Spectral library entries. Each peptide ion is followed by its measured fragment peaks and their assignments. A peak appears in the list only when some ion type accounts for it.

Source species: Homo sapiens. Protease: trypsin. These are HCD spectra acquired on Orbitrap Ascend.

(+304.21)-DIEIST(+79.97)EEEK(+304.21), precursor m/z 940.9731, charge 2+
305.214 4 tag ion
420.241 16 b1
451.320 9 y1
505.330 1 a2
533.325 6 b2
580.362 6 y2
634.373 2 a3
662.368 15 b3
709.405 4 y3
747.457 2 a4
775.451 11 b4
838.447 5 y4
844.472 4 b5-H2O
862.484 2 b5
891.983 100 p-H3PO4++
921.483 3 y5-H3PO4
931.966 2 p-H2O++
945.520 4 b6-H3PO4
1008.516 6 y6-H3PO4
1074.561 3 b7-H3PO4
1106.493 1 y6
1121.601 6 y7-H3PO4
1203.602 3 b8-H3PO4
1250.641 3 y8-H3PO4
1332.649 5 b9-H3PO4
1363.727 6 y9-H3PO4
1461.708 2 y9
Confidence in the match: highly likely
Other candidates: (+304.21)-DIEIS(+79.97)TEEEK(+304.21) [less likely]

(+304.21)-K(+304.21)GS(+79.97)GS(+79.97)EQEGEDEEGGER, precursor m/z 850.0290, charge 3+
158.092 4 y1-NH3
175.119 20 y1
305.214 4 tag ion
369.261 6 b1++
401.177 4 y4-NH3
418.204 22 y4
432.283 13 b3-H3PO4++
460.794 6 b4-H3PO4++
544.292 6 b5-H3PO4++
547.247 12 y5
608.812 3 b6-H3PO4++
658.279 8 y6-H2O
672.842 4 b7-H3PO4++
676.289 32 y6
737.365 4 b8-H3PO4++
791.315 11 y7
817.370 57 p-H3PO4+++
817.704 100 p-H3PO4+++ 13C
887.911 4 b11-H3PO4++
977.379 22 y9
1106.419 8 y10
1217.459 6 y11-NH3
1234.479 9 y11
1345.510 5 y12-H2O
1363.522 8 y12
1432.550 4 y13-H3PO4
1489.567 8 y14-H3PO4
Confidence in the match: almost certain

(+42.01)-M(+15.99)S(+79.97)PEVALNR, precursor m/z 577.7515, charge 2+
158.092 6 y1-NH3
175.119 26 y1
190.053 26 b1
199.107 6 internal-PE-CO
227.102 12 internal-PE
259.074 21 b2-H3PO4
265.058 4 internal-S(+79.97)P
272.135 12 y2-NH3
289.161 24 y2
326.170 5 internal-PEV
356.127 20 b3-H3PO4
357.051 3 b2
385.220 4 y3-NH3
394.100 6 internal-S(+79.97)PE
399.726 12 y7++
402.245 27 y3
434.237 19 y8-H3PO4++
456.256 5 y4-NH3
473.282 100 y4
485.169 22 b4-H3PO4
528.760 11 p-H3PO4++
545.750 4 p-CH4SO++
572.351 75 y5
583.147 4 b4
584.238 10 b5-H3PO4
655.274 5 b6-H3PO4
683.383 19 y6-H2O
701.393 52 y6
798.445 67 y7
867.467 39 y8-H3PO4
965.444 7 y8
Confidence in the match: almost certain

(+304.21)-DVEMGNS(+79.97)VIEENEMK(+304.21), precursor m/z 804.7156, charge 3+
215.139 9 internal-IE-CO
226.082 14 internal-EN-H2O
241.082 9 internal-EE-H2O
243.134 15 internal-IE
244.093 14 internal-EN
259.092 8 internal-EE
305.214 9 tag ion
372.176 5 internal-IEE
420.242 22 b1
451.320 98 y1
502.178 5 internal-EENE
519.310 22 b2
582.361 100 y2
620.359 6 a3
648.353 89 b3
693.393 13 y3-H2O
711.404 32 y3
751.399 5 a4
761.383 5 b4-H2O
779.393 55 b4
808.420 10 y4-NH3
825.447 47 y4
836.415 37 b5
936.479 8 y5-H2O
937.464 14 y5-NH3
950.458 35 b6
954.489 26 y5
1019.479 94 b7-H3PO4
1065.521 10 y6-H2O
1066.509 19 y6-NH3
1083.532 38 y6
1118.548 77 b8-H3PO4
1179.592 6 y7-NH3
1196.616 11 y7
1231.633 20 b9-H3PO4
1329.609 12 b9
1360.676 8 b10-H3PO4
Confidence in the match: almost certain

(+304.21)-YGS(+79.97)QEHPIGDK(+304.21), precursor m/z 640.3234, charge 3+
183.149 24 internal-PI-CO
211.143 4 internal-PI
235.118 3 internal-HP
267.108 3 internal-EH
305.214 4 tag ion
383.191 3 internal-PIGD
417.256 24 y5++
451.319 18 y1
468.277 7 b1
476.780 8 y6-H2O++
485.786 5 y6++
494.743 38 b6-H3PO4++
525.299 5 b2
543.271 5 b7-H3PO4++
543.730 3 b6++
566.347 7 y2
594.322 6 b3-H3PO4
599.812 7 b8-H3PO4++
607.663 100 p-H3PO4+++
623.368 54 y3
628.321 2 b9-H3PO4++
677.356 3 y10-H3PO4++
685.837 5 b10-H3PO4++
722.379 14 b4-H3PO4
736.451 19 y4
833.504 74 y5
851.421 55 b5-H3PO4
949.397 5 b5
988.480 23 b6-H3PO4
1086.455 3 b6
Confidence in the match: almost certain

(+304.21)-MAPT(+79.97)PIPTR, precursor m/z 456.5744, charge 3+
158.092 3 y1-NH3
171.113 4 internal-PT-CO
175.119 23 y1
181.097 22 internal-PT-H2O
183.149 20 internal-PI-CO
187.113 4 y3++
199.108 3 internal-PT
211.144 3 internal-PI
251.079 1 internal-PT(+79.97)-CO
259.140 3 y2-NH3
276.167 3 y2
279.074 4 internal-PT(+79.97)
292.182 2 y5++
305.214 5 tag ion
333.701 2 y6-H3PO4++
355.209 3 y3-H2O
356.193 15 y3-NH3
373.219 80 y3
382.227 1 y7-H3PO4++
408.260 9 a1
423.916 10 p-H3PO4+++
431.215 1 y7++
436.255 59 b1
479.298 9 a2
486.303 17 y4
507.292 100 b2
566.329 1 y5-NH3
583.356 38 y5
666.394 22 y6-H3PO4
687.383 26 b4-H3PO4
763.446 14 y7-H3PO4
834.483 2 y8-H3PO4
Confidence in the match: almost certain